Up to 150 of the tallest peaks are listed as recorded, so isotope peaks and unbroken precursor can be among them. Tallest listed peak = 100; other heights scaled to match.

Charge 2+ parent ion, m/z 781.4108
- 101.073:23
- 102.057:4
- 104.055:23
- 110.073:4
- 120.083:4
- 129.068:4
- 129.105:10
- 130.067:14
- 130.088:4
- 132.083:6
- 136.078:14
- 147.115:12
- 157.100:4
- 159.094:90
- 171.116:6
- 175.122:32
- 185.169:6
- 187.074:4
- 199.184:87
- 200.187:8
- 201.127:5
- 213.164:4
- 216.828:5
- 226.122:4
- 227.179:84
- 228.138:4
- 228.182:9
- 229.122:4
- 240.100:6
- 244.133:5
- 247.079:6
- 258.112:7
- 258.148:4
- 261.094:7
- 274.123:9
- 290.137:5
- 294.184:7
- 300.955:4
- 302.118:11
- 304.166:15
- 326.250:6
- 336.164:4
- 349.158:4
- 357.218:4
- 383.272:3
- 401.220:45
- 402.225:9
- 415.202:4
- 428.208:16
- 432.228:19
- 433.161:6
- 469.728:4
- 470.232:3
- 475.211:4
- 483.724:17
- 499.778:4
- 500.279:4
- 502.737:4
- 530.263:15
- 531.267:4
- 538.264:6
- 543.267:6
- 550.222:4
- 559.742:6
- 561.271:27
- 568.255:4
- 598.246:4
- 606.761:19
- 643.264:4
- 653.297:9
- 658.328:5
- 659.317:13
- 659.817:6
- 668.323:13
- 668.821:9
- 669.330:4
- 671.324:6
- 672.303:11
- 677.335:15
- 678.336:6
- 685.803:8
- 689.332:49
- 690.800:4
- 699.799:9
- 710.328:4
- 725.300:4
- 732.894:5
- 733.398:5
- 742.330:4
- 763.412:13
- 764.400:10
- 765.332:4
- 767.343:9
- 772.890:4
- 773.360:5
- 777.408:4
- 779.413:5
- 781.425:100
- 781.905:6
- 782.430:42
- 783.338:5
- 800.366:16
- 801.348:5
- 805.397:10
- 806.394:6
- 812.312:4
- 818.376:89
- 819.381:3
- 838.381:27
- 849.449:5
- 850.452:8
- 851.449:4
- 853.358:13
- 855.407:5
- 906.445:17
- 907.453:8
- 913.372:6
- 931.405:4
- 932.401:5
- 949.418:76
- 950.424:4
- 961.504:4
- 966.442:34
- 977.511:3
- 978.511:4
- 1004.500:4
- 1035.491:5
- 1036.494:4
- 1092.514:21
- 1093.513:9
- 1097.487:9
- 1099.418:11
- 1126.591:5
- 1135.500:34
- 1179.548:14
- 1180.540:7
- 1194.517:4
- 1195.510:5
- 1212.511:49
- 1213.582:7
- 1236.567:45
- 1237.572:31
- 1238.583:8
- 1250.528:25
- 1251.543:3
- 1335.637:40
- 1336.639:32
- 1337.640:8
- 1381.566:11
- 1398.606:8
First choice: IIVGSGETQFEPER - 99%
Modifications: none
Calculated mass: 1560.7784 Da
Cleavages seen: 12 of 13
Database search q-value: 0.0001
Protein match: Putative transcriptional regulator (TetR/AcrR family) (BTBSAS_140046, A0A1D2L5Z2)
Position in protein: 160-173
Organism: Brochothrix thermosphacta
Assigned peaks: 175.122 -> y1+ | 304.166 -> y2+ | 401.220 -> y3+ | 530.263 -> y4+ | 677.335 -> y5+ | 805.397 -> y6+ | 906.445 -> y7+ | 1035.491 -> y8+ | 1092.514 -> y9+ | 1179.548 -> y10+ | 1236.567 -> y11+ | 1335.637 -> y12+ | 668.323 -> y12++ | 227.179 -> b2+ | 326.250 -> b3+ | 383.272 -> b4+ | 199.184 -> a2+ | 772.890 -> parent-NH3++ | 226.122 -> int VGS-H2O | 244.133 -> int VGS | 357.218 -> int IVGS | 101.073 -> Q immonium | 102.057 -> E immonium | 120.083 -> F immonium | 200.187 -> a2+ M+1 | 228.182 -> b2+ M+1 | 402.225 -> y3+ M+1 | 531.267 -> y4+ M+1 | 668.821 -> y12++ M+1 | 678.336 -> y5+ M+1 | 806.394 -> y6+ M+1 | 907.453 -> y7+ M+1 | 1036.494 -> y8+ M+1 | 1093.513 -> y9+ M+1 | 1237.572 -> y11+ M+1 | 1238.583 -> y11+ M+2 | 1336.639 -> y12+ M+1 | 1337.640 -> y12+ M+2

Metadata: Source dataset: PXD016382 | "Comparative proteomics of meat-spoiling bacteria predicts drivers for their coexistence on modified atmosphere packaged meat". Experimental condition: material: bacterial cells; medium: meat simulation medium; time: exponential growth phase. The peptides result from digestion with trypsin. The spectra come from Q Exactive HF-X, and fragmentation was by HCD.